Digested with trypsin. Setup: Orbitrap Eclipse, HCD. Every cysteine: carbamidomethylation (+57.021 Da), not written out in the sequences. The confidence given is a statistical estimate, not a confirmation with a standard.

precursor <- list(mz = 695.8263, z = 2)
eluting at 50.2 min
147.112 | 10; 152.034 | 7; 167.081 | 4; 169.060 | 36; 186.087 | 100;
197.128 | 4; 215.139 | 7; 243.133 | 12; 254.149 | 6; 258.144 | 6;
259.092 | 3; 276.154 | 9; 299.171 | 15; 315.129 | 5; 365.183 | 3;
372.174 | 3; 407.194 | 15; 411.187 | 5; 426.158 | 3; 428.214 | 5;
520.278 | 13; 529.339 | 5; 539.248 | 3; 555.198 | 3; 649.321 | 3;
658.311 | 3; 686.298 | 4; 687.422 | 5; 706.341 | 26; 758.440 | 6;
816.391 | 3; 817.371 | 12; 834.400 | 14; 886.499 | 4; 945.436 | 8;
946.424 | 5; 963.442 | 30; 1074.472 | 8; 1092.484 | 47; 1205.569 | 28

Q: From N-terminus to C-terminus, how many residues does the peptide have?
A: Length: 12 residues.

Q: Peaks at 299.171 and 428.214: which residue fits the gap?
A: That is a gap of 129.043, so it matches glutamate (E) (residue mass 129.043).

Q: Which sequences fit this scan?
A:
1. GQIEEQGELMEK (prob. 0.99)

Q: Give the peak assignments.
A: 147.11: y1 | 169.06: b2-NH3 | 186.09: b2 | 215.14: int. IE-CO | 243.13: int. IE | 258.14: y2-H2O | 259.09: int. EE | 276.15: y2 | 299.17: b3 | 315.13: int. EQG | 372.17: int. IEE | 407.19: y3 | 411.19: b4-NH3 | 428.21: b4 | 520.28: y4 | 539.25: b5-H2O | 649.32: y5 | 658.31: y11-H2O++ | 706.34: y6 | 816.39: y7-H2O | 817.37: y7-NH3 | 834.40: y7 | 945.44: y8-H2O | 946.42: y8-NH3 | 963.44: y8 | 1074.47: y9-H2O | 1092.48: y9 | 1205.57: y10

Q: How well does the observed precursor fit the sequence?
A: Theory gives m/z 695.8296; the error is then -4.7 ppm.

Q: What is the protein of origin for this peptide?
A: Pre-mRNA-processing factor 6 (LOC100767706, A0A8C2MW44), residues 716 to 727; number of other genes with the same peptide: 1.